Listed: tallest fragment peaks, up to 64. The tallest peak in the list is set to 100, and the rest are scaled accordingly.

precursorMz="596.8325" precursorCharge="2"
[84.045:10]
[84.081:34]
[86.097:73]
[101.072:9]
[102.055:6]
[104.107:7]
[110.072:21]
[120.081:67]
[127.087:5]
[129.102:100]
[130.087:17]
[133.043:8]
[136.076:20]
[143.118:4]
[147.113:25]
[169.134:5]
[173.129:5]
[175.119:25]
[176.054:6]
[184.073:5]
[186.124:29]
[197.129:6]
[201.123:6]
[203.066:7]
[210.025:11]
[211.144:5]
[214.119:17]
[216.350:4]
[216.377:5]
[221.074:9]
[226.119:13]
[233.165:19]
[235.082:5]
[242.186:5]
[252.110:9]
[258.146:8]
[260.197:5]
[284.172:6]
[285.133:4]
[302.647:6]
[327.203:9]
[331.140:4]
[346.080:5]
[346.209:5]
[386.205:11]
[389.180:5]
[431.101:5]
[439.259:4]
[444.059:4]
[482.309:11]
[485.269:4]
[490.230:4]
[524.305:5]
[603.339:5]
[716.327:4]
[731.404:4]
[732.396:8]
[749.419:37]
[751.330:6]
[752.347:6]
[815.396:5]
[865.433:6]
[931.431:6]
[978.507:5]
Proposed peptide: SDIKPQYTLK [near certain, 99%]
PTMs: none | Formula: C54H89N13O17 | Calculated monoisotopic mass: 1191.6499 Da | Precursor error: +0.4 ppm | Bond coverage: 6 of 9 | Precursor neutral mass: 1191.650 Da | Order not shown by the fragments: S1-D2, P5-Q6, Y7-T8
Ion assignments: [(84.045, "immonium Q-NH3"), (84.081, "immonium K-NH3"), (86.097, "immonium L/I"), (101.072, "immonium Q"), (129.102, "y1-H2O"), (130.087, "y1-NH3"), (136.076, "immonium Y"), (147.113, "y1"), (203.066, "b2"), (242.186, "y2-H2O"), (260.197, "y2"), (389.180, "int PQY"), (439.259, "y7^2"), (490.230, "int PQYT"), (524.305, "y4"), (731.404, "y6-H2O"), (732.396, "y6-NH3"), (749.419, "y6"), (815.396, "b7-NH3")]

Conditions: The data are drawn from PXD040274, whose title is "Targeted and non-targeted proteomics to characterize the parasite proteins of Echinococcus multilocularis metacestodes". The material is from Echinococcus multilocularis. The sample: material: metacestode vesicle tissue; method: nanoLC C18, Q Exactive, data-dependent label-free. Cleavage enzyme: trypsin. Which fragmentation method? HCD.